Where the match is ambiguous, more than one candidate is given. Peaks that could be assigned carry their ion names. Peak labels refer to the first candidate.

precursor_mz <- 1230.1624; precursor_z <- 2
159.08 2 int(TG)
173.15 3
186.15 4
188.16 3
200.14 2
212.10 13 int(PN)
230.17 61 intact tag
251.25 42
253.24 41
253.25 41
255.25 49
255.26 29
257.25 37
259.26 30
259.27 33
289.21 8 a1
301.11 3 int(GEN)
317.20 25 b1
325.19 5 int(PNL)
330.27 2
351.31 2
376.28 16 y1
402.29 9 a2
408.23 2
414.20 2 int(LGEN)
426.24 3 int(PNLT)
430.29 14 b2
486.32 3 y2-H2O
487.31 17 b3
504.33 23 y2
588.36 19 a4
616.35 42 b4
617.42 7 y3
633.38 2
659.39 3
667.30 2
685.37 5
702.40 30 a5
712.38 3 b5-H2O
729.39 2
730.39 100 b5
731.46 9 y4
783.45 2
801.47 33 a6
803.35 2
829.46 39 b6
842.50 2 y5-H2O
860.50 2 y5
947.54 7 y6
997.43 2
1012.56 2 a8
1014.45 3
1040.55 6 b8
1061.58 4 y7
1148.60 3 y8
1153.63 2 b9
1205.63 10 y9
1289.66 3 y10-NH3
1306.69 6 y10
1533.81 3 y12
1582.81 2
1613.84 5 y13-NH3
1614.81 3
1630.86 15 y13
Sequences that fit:
* [TMT6plex]-SLGENVPNLTGSNSENIQK[TMT6plex] (prob. 0.99)
Elemental formula: C98[13C]8H177N27[15N]2O37 | Calculated monoisotopic mass: 2458.3069 Da | Mass error: +1.3 ppm | Explained intensity: 61% | Cleavages seen: 18 of 18 | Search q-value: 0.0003 | Organism: Mytilus galloprovincialis | Residues whose order the peaks leave open: none

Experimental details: This one is from Mytilus galloprovincialis. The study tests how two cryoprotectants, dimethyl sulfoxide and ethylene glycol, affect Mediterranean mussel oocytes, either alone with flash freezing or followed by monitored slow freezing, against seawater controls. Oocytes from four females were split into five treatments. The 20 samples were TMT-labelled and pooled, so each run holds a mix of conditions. Recorded for this sample: material: oocytes; multiplexed conditions: seawater control, DMSO 1.5 M, ethylene glycol 1.5 M, each cryoprotectant with flash freezing or monitored slow freezing; fraction: 4. Digestion enzyme: trypsin. Acquired on LTQ Orbitrap Elite.